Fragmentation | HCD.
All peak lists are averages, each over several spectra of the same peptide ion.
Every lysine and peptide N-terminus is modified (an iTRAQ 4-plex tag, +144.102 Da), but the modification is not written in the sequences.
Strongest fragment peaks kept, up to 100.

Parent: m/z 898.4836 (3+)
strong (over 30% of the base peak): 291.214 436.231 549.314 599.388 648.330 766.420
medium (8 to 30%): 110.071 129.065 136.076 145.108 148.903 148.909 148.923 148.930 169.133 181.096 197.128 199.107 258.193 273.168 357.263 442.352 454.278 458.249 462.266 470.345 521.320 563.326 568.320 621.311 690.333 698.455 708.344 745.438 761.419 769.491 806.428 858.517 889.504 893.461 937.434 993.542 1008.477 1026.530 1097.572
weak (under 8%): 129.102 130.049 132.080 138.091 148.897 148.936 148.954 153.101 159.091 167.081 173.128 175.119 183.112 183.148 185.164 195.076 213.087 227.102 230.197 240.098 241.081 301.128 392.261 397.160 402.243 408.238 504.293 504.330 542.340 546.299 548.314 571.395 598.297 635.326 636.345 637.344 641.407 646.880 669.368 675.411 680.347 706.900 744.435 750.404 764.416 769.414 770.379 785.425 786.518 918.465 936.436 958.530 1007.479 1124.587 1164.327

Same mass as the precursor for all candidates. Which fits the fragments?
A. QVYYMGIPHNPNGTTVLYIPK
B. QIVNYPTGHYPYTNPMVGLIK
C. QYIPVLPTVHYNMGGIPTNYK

(C)

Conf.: high
Identified fragments: 291.214: y1, 454.278: y2, 568.320: y3, 669.368: y4, 766.420: y5, 993.542: y8, 1124.587: y9, 918.465: y15++, 273.168: b1, 436.231: b2, 549.314: b3, 745.438: b5, 858.517: b6, 646.880: b10++, 785.425: b12++, 408.238: a2, 521.320: a3, 598.297: internal PTVHY, 110.071: H immonium, 136.076: Y immonium, 145.108: cleaved tag